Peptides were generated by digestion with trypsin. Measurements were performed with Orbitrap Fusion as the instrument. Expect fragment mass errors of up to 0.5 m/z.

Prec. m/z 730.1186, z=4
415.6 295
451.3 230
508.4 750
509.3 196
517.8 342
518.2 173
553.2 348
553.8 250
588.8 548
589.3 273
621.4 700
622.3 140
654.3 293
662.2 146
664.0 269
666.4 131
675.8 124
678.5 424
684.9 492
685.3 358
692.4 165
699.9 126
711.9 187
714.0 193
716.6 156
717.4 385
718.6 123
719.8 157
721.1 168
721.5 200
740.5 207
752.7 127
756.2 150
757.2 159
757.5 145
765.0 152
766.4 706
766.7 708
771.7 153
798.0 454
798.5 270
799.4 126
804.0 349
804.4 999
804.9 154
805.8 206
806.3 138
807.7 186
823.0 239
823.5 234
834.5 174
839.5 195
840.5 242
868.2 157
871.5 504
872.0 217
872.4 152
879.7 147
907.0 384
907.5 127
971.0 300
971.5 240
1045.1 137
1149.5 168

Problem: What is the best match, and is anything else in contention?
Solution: [TMTpro]-SGEHDFGAAFDGDGDRNMILGK[TMTpro]
Posterior probability: 99%

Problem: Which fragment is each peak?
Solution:
- 451.3: y1+
- 508.4: y2+
- 509.3: y2+ M+1
- 517.8: b7++
- 553.2: b8++
- 588.8: b9++
- 621.4: y3+
- 622.3: y3+ M+1
- 685.3: b17+++
- 716.6: y4-H2O+
- 719.8: b11++
- 740.5: y11++
- 766.7: b19+++
- 798.0: y12++
- 804.4: b20+++
- 805.8: b13++
- 834.5: b14++
- 871.5: y13++
- 907.0: y14++
- 971.0: y16++

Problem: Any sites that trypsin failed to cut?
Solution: 1, after R16.

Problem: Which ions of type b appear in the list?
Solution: b7, b8, b9, b11, b13, b14, b17, b19 and b20.